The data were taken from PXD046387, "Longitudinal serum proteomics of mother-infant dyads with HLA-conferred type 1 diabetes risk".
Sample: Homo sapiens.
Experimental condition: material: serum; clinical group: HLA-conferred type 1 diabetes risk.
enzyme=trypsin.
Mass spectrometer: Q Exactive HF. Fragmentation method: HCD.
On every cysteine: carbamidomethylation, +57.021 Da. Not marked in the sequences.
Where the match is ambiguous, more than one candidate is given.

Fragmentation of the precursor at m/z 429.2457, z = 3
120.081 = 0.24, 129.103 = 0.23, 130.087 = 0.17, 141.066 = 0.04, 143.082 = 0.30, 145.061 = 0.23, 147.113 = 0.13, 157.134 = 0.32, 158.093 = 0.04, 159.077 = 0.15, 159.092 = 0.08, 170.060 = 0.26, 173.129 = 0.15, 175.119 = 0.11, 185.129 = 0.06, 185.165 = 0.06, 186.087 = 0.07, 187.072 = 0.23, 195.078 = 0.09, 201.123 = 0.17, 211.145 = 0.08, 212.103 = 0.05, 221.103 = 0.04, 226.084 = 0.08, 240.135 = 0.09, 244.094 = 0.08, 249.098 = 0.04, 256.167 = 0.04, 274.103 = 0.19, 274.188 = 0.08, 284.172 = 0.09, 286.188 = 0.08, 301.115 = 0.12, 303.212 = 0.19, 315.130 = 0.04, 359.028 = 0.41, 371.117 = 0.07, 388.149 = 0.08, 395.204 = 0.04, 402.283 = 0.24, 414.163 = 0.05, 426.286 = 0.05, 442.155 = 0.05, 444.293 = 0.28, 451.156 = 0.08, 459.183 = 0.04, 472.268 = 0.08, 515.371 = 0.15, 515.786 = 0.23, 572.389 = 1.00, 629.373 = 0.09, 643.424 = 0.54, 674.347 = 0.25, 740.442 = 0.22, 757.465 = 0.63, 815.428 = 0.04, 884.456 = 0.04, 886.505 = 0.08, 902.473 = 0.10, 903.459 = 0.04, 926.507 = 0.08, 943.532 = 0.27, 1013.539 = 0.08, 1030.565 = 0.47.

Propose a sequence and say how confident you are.
- KAAISGENAGLVR | 85%

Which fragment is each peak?
444.293 [y4], 175.119 [y1], 902.473 [y9], 629.373 [y6], 274.188 [y2], 884.456 [y9-H2O], 158.093 [y1-NH3]

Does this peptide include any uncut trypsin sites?
1; cleavage was missed after K1.

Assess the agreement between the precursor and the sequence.
+0.2 ppm, based on a calculated m/z of 429.2456.